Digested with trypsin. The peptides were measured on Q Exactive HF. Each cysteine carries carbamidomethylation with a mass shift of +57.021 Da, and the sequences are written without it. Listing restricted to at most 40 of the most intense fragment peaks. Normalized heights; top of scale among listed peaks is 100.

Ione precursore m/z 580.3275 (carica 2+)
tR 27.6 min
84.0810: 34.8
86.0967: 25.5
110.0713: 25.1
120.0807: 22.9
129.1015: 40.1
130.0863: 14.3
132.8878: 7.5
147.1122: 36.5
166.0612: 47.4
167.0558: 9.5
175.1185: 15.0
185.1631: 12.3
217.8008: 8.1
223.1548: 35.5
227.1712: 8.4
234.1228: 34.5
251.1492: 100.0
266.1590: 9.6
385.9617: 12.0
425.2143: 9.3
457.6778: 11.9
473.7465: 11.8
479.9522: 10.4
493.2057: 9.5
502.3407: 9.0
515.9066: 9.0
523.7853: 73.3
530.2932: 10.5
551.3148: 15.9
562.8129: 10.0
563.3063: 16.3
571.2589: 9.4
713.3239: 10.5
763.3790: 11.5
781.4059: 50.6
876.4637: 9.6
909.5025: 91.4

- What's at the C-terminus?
  Lysine, written K.

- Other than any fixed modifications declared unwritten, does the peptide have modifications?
  No, none.

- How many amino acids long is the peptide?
  10 amino acid residues.

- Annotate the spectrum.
  y1	147.1122
y5	551.3148
y7	781.4059
y8	909.5025
y9++	523.7853
b2	251.1492
y1-H2O	129.1015
y1-NH3	130.0863
a2	223.1548
int HK	266.1590
imm. K-NH3	84.0810
imm. L/I	86.0967
imm. H	110.0713
imm. F	120.0807

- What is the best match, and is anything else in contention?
  LHKTEGLSFK
P(correct): 0.99
Other contenders: nothing close

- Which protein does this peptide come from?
  Glucosamine-6-phosphate deaminase (nagB, A0ABM5M1L5), residues 50 to 59.

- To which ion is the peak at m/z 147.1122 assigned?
  At m/z 147.1122: y1, corresponding to the last residue (K), charge 1+.